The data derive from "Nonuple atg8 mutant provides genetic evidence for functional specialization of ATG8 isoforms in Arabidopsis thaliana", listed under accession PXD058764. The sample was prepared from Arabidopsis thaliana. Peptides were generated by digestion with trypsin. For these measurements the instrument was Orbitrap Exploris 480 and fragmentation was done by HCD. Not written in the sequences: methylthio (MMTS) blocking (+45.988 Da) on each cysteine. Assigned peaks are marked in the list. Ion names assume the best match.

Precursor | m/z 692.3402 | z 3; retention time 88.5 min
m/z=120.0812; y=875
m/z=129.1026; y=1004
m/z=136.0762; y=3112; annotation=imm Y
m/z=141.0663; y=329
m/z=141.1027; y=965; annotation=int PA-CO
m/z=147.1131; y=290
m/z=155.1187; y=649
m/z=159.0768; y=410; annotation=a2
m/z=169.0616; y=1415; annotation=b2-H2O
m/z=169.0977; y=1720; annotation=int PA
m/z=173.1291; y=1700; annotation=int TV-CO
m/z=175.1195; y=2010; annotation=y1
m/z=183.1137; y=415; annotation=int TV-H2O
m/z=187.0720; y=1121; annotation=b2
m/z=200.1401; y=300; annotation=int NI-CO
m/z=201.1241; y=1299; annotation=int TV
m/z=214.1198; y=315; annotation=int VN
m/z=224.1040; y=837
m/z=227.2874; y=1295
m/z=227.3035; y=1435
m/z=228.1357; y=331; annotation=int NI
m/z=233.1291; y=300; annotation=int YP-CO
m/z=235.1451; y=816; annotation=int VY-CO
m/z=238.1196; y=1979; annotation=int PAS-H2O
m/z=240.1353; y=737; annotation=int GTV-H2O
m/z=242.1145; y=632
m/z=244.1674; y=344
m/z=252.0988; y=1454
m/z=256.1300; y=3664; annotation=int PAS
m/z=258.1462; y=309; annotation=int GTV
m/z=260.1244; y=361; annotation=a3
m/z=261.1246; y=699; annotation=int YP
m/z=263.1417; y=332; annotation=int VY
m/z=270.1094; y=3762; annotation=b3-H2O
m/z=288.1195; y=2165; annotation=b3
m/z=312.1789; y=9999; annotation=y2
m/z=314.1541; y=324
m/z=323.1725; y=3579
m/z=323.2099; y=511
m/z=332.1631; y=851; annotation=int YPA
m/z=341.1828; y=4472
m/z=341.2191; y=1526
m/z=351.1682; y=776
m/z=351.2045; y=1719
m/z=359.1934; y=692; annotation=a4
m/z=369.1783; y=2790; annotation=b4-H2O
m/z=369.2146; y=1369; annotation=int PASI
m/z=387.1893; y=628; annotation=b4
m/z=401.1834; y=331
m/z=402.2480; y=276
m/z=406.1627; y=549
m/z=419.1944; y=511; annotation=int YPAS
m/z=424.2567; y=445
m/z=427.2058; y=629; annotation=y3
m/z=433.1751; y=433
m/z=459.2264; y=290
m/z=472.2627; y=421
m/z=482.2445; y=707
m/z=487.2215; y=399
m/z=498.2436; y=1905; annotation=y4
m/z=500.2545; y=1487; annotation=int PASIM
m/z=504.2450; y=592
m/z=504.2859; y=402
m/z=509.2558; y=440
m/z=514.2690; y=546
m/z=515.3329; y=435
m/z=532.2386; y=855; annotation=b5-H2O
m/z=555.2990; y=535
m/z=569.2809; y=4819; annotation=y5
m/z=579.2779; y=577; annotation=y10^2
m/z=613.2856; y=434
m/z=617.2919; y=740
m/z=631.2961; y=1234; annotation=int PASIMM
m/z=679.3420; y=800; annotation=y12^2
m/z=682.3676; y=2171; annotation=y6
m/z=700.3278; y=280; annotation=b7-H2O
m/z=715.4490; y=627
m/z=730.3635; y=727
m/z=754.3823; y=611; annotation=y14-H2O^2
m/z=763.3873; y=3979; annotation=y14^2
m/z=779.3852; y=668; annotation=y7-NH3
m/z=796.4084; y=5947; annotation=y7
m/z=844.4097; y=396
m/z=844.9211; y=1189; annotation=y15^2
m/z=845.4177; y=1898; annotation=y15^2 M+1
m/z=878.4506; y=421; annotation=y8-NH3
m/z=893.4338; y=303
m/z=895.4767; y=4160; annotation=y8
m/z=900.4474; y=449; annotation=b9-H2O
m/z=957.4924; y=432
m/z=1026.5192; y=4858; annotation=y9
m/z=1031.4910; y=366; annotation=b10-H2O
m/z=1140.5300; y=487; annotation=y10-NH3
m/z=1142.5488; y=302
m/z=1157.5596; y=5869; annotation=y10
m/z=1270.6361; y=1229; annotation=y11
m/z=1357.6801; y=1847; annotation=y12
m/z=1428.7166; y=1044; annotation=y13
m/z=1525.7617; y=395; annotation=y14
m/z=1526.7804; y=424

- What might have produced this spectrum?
  1) EGTVYPASIMMVNIAADHR [99%]

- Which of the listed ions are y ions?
  y1, y2, y3, y4, y5, y6, y7, y8, y9, y10, y11, y12, y13, y14 and y15.

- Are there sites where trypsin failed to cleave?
  No missed sites.